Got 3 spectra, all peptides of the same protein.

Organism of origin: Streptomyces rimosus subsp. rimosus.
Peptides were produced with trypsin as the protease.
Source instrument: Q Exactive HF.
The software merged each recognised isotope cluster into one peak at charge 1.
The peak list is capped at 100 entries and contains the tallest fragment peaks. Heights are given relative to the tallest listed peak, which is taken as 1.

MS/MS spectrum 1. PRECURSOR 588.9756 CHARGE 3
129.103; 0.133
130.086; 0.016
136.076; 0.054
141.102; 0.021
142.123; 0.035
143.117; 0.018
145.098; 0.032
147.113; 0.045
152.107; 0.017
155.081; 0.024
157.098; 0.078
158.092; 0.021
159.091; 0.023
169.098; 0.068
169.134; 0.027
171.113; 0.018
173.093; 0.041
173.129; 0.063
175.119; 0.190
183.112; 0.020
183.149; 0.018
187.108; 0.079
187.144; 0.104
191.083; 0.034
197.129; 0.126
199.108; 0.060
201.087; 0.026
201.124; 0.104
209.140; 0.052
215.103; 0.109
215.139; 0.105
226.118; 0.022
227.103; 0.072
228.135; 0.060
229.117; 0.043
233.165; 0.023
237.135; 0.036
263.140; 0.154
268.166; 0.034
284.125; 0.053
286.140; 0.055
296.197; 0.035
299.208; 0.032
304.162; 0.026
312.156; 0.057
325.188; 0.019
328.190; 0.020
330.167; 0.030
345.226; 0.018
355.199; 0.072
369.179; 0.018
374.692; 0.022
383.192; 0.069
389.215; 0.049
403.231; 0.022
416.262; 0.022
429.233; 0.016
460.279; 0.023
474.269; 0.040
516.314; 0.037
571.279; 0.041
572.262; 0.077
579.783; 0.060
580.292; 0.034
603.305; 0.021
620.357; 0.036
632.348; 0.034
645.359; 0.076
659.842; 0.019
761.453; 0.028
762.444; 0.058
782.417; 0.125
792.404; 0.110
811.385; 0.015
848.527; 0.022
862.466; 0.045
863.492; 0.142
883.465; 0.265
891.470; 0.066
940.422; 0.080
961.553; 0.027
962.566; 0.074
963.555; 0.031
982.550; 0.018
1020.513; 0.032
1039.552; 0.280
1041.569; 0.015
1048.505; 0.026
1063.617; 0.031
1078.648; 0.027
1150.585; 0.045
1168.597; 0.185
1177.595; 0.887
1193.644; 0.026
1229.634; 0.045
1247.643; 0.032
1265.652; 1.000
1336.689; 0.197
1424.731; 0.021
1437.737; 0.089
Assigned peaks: 175.119 [y1], 304.162 [y2], 403.231 [y3], 516.314 [y4], 645.359 [y5], 782.417 [y6], 883.465 [y7], 1039.552 [y9], 1168.597 [y10], 1265.652 [y11], 1336.689 [y12], 1437.737 [y13], 215.103 [b2], 328.190 [b3], 429.233 [b4], 158.092 [y1-NH3], 1150.585 [y10-H2O], 1247.643 [y11-H2O], 659.842 [y12-H2O++], 187.108 [a2], 284.125 [int PEG], 286.140 [int EGV], 312.156 [int DIT-H2O], 330.167 [int DIT], 383.192 [int PEGV]
Match: VDITAPEGVTHELVER (99%)

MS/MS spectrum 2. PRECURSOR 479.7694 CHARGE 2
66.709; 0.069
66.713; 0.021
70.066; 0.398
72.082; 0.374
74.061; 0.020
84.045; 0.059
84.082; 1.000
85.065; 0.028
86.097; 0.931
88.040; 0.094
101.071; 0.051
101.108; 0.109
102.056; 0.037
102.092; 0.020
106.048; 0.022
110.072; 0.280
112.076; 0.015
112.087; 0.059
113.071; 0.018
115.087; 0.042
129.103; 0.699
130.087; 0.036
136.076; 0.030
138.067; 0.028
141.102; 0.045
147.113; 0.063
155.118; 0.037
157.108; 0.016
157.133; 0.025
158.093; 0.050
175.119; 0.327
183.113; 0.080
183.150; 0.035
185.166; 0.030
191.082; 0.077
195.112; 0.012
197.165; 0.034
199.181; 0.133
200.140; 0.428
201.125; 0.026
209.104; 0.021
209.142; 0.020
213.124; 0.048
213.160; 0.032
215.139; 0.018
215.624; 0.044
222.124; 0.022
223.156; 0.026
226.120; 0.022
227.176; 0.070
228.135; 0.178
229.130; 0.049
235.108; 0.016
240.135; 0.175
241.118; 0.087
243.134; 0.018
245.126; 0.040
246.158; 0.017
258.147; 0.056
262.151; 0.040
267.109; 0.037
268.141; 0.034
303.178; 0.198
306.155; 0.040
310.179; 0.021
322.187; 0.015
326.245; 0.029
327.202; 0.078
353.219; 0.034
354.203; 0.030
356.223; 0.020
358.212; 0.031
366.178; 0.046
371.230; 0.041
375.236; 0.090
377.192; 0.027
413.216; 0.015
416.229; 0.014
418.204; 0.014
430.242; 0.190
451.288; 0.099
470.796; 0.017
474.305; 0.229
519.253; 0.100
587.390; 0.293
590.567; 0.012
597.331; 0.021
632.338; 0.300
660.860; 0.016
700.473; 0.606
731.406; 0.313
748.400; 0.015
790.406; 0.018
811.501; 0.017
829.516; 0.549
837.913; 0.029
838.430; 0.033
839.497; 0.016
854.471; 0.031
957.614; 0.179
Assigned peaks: 175.119 [y1], 246.158 [y2], 303.178 [y3], 418.204 [y4], 519.253 [y5], 632.338 [y6], 731.406 [y7], 228.135 [b2], 327.202 [b3], 157.108 [y1-H2O], 158.093 [y1-NH3], 229.130 [y2-NH3], 310.179 [b3-NH3], 200.140 [a2], 326.245 [int LVL], 72.082 [imm V], 74.061 [imm T], 86.097 [imm L/I], 88.040 [imm D], 112.087 [imm R-NH3]
Match: NLVLTDGAR (99%)

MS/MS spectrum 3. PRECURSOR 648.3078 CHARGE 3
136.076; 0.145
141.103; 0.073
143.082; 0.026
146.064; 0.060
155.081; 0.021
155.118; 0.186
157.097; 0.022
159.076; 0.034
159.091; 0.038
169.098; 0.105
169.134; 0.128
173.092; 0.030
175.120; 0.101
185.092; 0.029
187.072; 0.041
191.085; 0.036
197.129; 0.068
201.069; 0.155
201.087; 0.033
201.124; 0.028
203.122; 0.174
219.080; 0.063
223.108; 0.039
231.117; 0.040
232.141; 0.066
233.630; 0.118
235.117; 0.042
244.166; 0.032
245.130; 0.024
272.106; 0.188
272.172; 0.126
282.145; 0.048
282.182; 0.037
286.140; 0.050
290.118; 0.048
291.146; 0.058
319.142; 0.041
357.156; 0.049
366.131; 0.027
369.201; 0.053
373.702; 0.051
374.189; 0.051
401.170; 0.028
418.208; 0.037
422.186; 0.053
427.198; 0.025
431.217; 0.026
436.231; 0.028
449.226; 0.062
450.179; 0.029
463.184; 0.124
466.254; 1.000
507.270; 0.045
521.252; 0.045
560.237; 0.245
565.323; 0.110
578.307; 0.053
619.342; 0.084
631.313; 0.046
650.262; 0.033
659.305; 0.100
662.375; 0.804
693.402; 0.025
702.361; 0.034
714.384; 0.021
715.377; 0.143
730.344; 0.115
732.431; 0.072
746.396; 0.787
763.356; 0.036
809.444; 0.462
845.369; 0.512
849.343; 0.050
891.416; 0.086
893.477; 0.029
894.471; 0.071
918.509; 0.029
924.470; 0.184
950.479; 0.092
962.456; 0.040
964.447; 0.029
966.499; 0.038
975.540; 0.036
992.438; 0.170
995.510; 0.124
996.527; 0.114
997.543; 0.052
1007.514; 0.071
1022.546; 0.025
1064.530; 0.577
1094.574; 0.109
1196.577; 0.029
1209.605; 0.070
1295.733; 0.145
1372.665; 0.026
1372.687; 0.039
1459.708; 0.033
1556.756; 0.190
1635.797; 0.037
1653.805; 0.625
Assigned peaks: 175.120 [y1], 232.141 [y2], 369.201 [y3], 466.254 [y4], 233.630 [y4++], 565.323 [y5], 662.375 [y6], 809.444 [y7], 924.470 [y8], 995.510 [y9], 1094.574 [y10], 1209.605 [y11], 1372.665 [y12], 1459.708 [y13], 1556.756 [y14], 1653.805 [y15], 219.080 [b2], 290.118 [b3], 849.343 [b8], 449.226 [y4-NH3], 1635.797 [y15-H2O], 201.069 [b2-H2O], 272.106 [b3-H2O], 191.085 [a2], 141.103 [int AP-CO], 157.097 [int PS-CO], 159.076 [int SA], 169.098 [int AP], 169.134 [int PV-CO], 185.092 [int PS], 187.072 [int AD], 197.129 [int PV], 245.130 [int FP], 282.145 [int PPS], 286.140 [int DVA], 366.131 [int SYD], 401.170 [int DVAD], 463.184 [int PSYD], 560.237 [int PPSYD], 659.305 [int PPSYDV], 136.076 [imm Y]
Match: MSAPPSYDVADFPVPHGR (99%)

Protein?
FeS cluster assembly protein SufD (sufD, A0ABY3Z9H1).

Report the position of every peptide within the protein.
MSAPPSYDVADFPVPHGR (29-46), VDITAPEGVTHELVER (75-90), NLVLTDGAR (304-312).

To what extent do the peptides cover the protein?
43 of 394 residues, which is 11%.